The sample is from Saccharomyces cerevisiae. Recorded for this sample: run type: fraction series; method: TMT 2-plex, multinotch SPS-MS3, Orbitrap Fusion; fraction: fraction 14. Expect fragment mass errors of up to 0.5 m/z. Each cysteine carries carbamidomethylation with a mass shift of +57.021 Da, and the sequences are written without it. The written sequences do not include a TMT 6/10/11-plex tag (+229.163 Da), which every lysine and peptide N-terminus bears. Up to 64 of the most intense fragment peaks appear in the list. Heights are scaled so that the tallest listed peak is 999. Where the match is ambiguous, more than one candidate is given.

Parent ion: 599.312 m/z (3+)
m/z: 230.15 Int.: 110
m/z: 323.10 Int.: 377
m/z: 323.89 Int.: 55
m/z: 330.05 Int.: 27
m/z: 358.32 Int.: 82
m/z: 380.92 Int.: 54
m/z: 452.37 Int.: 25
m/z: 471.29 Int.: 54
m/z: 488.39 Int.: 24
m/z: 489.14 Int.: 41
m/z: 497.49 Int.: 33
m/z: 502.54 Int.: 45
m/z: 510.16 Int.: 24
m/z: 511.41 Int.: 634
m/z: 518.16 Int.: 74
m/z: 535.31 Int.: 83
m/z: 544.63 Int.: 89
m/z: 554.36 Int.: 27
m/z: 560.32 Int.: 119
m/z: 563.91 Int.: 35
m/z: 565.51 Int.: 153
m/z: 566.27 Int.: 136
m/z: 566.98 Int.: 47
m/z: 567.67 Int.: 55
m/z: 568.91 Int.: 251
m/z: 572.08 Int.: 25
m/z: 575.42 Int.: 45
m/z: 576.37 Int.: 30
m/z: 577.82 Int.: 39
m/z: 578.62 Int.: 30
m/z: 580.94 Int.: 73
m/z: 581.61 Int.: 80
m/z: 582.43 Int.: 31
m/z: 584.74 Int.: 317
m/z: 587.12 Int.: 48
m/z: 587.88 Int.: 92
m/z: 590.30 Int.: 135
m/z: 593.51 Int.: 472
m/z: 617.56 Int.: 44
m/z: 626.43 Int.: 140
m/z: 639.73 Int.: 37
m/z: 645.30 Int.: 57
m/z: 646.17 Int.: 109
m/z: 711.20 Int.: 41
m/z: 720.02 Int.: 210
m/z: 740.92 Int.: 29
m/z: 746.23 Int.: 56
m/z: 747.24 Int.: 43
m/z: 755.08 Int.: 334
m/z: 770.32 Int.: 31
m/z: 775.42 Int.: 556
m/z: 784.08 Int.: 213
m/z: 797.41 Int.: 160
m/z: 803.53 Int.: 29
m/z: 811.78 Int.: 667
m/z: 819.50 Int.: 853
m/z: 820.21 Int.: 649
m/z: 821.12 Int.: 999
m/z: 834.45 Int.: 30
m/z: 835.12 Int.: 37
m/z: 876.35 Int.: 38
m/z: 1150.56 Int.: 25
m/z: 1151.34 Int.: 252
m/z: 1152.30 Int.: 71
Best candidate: QCQETCDKLR, 0.99
PTMs: only the fixed ones
Elemental formula: C67[13C]8H128N20[15N]2O24S2
Explained intensity: 41%
From protein: Structural maintenance of chromosomes protein 2 (SMC2, P38989)
Residues whose order the peaks leave open: C6-D7
Matched peaks:
- b9(2+), 811.78
- y6(2+), 511.41
- b4, 775.42
- parent-18(3+), 593.51
- y3(2+), 323.10
- b8(2+), 755.08
- b7, 1151.34
- y9(2+), 720.02
- b3, 646.17
- b1, 358.32
- b2, 518.16
- b7 M+1, 1152.30
- y3, 645.30
- b5, 876.35
- y8(2+), 639.73
- a1, 330.05
- y7, 1150.56